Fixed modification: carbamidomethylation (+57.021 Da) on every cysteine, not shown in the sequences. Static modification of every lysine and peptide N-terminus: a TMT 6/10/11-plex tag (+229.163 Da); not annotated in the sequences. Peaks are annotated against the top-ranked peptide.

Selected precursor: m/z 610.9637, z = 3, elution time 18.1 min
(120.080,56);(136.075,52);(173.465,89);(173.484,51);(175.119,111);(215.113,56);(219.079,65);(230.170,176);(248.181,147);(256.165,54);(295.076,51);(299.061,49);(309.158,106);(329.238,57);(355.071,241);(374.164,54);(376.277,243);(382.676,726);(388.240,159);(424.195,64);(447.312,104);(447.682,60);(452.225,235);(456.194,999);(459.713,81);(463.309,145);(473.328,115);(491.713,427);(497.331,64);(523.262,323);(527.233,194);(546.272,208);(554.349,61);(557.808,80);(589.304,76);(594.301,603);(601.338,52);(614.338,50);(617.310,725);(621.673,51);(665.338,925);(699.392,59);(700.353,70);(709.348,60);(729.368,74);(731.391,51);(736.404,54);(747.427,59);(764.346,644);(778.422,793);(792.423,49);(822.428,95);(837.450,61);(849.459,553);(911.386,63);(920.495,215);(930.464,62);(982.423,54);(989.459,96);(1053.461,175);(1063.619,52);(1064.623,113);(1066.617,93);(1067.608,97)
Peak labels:
y1: 175.119
y4: 452.225
y5: 523.262
y6: 594.301
y7: 665.338
y8: 778.422
y9: 849.459
y10: 920.495
b3: 546.272
b4: 617.310
b5: 764.346
b6: 911.386
b7: 982.423
b8: 1053.461
y2-NH3: 215.113
b8-CH4SO: 989.459
internal AM[+15.9949]: 219.079
internal AAL: 256.165
internal M[+15.9949]M[+15.9949]: 295.076
immonium Y: 136.075
cleaved tag: 230.170
Possible sequences:
  SDNAM[+15.9949]M[+15.9949]AALAAAGYGR | firm
Modifications: oxidation on M5 and oxidation on M6
Monoisotopic mass: 1829.8603 Da
Error: +4.9 ppm
Matched intensity: 52%
Bond coverage: 11 of 15
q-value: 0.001
Taxon: Chlamydomonas reinhardtii
Precursor neutral mass: 1829.869 Da

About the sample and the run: The sample was prepared from Chlamydomonas reinhardtii. Recorded for this sample: material: extracellular vesicles from culture medium. The digestion used trypsin. The peptide ions were fragmented by HCD; the mass spectrometer was Orbitrap Fusion.